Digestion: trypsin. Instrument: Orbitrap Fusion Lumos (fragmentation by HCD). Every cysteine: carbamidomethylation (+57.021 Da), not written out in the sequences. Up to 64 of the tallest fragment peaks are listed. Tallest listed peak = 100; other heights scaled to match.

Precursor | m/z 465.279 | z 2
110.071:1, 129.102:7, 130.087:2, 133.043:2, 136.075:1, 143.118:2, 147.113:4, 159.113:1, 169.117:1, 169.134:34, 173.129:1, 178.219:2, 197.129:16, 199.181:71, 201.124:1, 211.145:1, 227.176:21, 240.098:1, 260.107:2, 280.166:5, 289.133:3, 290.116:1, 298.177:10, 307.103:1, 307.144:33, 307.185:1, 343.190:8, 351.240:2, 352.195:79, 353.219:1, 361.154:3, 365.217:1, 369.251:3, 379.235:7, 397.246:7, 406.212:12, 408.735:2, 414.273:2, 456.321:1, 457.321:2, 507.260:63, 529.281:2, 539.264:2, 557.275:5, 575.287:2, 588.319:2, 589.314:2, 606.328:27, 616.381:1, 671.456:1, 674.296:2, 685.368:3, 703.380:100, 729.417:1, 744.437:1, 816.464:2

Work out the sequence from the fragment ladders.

The neutral mass is 928.543 Da for the 2+ precursor at m/z 465.279.

Take water plus a proton (19.018) as the start and read the y series from the C-terminus:
y1 147.113: +128.095 = K
y2 307.144: +160.031 = C(+57.02)
y3 406.212: +99.068 = V
y4 507.260: +101.048 = T
y5 606.328: +99.068 = V
y6 703.380: +97.052 = P
y7 816.464: +113.084 = L/I
Delta mass, final y ion to intact peptide (MH+): 113.09 = L/I

The peptide comes out as ILPVTVCK, calculated mass 928.542 Da. Caveat: nothing in these steps tells L from I.

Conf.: confident
Identified fragments: 147.113 is y1, 307.144 is y2, 406.212 is y3, 507.260 is y4, 606.328 is y5, 703.380 is y6, 352.195 is y6(2+), 816.464 is y7, 408.735 is y7(2+), 227.176 is b2, 129.102 is y1-H2O, 130.087 is y1-NH3, 289.133 is y2-H2O, 290.116 is y2-NH3, 588.319 is y5-H2O, 685.368 is y6-H2O, 343.190 is y6-H2O(2+), 199.181 is a2, 169.134 is int PV-CO, 173.129 is int VT-CO, 197.129 is int PV, 201.124 is int VT, 211.145 is int LP, 260.107 is int VC, 280.166 is int PVT-H2O, 298.177 is int PVT, 361.154 is int TVC, 397.246 is int PVTV, 557.275 is int PVTVC, 133.043 is imm C(cam)